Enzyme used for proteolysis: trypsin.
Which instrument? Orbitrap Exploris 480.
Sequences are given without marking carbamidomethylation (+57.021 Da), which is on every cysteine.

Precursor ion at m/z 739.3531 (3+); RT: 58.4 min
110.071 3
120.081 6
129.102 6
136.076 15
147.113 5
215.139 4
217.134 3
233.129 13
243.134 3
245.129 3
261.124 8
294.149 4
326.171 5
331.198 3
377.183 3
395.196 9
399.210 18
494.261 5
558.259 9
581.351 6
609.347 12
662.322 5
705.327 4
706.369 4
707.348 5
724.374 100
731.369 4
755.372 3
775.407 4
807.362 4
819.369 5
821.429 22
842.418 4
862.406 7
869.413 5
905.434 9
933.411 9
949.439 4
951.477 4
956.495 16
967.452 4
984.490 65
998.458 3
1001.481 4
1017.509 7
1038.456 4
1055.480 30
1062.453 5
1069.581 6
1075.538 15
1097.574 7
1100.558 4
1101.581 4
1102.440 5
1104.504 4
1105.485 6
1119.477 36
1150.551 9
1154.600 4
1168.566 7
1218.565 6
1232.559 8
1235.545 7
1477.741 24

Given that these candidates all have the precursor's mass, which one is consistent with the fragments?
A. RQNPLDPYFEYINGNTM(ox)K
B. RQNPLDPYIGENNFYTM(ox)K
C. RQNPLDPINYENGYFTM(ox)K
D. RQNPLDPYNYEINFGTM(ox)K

Option B: RQNPLDPYIGENNFYTM(ox)K. b and y ions matched in the spectrum: 9 for A, 17 for B, 8 for C and 9 for D.

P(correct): 99%
Matched peaks: 724.374: b6 | 984.490: b8 | 1119.477: y9 | 1055.480: y9-CH4SO | 821.429: b7 | 399.210: b3 | 956.495: a8 | 136.076: Y immonium | 233.129: PY-CO internal | 609.347: b5 | 395.196: y3 | 558.259: y4 | 933.411: y7 | 1232.559: y10 | 261.124: PY internal | 1097.574: b9 | 1168.566: y10-CH4SO | 581.351: a5 | 120.081: F immonium | 1069.581: a9 | 129.102: y1-H2O | 147.113: y1 | 707.348: b6-NH3 | 869.413: y7-CH4SO | 494.261: y4-CH4SO | 819.369: y6 | 1062.453: y8 | 326.171: PLD internal | 1154.600: b10 | 706.369: b6-H2O | 294.149: y2 | 705.327: y5 | 331.198: y3-CH4SO | 755.372: y6-CH4SO | 998.458: y8-CH4SO | 377.183: y3-H2O